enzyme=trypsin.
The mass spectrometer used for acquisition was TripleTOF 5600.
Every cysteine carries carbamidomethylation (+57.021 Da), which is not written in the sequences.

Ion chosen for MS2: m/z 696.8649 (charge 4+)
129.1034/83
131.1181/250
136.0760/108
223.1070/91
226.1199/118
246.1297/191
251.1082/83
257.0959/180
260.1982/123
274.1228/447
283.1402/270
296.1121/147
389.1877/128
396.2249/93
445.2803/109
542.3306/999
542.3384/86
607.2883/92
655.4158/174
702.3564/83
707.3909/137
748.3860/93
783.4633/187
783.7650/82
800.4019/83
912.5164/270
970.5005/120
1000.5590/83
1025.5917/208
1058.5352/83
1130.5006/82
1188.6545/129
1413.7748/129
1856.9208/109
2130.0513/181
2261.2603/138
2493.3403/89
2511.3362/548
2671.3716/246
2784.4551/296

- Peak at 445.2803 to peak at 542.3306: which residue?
  The gap comes to 97.0503. The residue that fits is proline (P), residue mass 97.0528.

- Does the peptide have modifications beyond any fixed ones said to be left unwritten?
  Modifications to report: none.

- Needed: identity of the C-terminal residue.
  That is lysine (K).

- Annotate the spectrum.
  y1-H2O	129.1034
immonium Y	136.0760
PQ internal	226.1199
a2	246.1297
y2	260.1982
b2	274.1228
PGQ internal	283.1402
QLPG internal	396.2249
y4	445.2803
y5	542.3306
PDHEK internal	607.2883
y6	655.4158
y12(2+)	707.3909
b18(3+)	748.3860
y7	783.4633
y8	912.5164
y9	1025.5917
b9	1130.5006
y10	1188.6545
y12	1413.7748
b17	2130.0513
y19	2261.2603
y21-H2O	2493.3403
y21	2511.3362
y22	2671.3716
prec	2784.4551

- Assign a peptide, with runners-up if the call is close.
  1) LCYSPDHEKLKPQYLEQLPGQLK, probability 99%

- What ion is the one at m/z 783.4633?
  You are looking at y7 at m/z 783.4633, which corresponds to the last 7 residues (QLPGQLK), charge 1+.

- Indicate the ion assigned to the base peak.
  m/z 542.3306 is identified as y5, representing the last 5 residues (PGQLK), charge 1+.